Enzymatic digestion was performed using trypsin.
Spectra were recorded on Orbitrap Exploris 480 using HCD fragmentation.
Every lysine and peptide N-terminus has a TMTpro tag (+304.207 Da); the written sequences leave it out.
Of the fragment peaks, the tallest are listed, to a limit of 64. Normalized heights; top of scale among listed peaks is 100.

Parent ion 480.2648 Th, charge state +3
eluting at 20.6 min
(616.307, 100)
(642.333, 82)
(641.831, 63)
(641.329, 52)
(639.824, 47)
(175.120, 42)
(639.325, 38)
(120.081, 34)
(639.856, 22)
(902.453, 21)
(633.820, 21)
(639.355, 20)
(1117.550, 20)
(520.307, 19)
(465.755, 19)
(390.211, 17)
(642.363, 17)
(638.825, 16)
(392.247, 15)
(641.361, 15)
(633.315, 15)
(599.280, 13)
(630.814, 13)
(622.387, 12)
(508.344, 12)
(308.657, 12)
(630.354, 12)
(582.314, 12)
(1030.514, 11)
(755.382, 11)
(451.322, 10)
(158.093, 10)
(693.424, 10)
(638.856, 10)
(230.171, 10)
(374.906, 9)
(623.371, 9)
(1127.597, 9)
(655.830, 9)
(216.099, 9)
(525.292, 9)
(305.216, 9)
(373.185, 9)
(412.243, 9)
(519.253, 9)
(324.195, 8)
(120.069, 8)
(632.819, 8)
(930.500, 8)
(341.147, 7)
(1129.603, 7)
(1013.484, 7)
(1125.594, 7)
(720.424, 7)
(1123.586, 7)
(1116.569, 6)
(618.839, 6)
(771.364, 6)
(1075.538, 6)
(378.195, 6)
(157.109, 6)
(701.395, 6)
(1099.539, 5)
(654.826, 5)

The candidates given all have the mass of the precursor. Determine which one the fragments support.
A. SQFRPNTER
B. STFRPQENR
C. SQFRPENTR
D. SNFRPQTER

Option C.

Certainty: 99%
Matched peaks: 120.081 [Imm-F], 157.109 [y1-H2O], 158.093 [y1-NH3], 175.120 [y1], 305.216 [cleaved tag], 308.657 [y5++], 341.147 [int(PEN)], 373.185 [y3-NH3], 378.195 [y6-NH3++], 390.211 [y3], 392.247 [b1], 412.243 [b4++], 519.253 [y4], 520.307 [b2], 525.292 [b6++], 582.314 [b7++], 599.280 [y5-NH3], 616.307 [y5], 755.382 [y6-NH3], 902.453 [y7-NH3], 1030.514 [y8-NH3]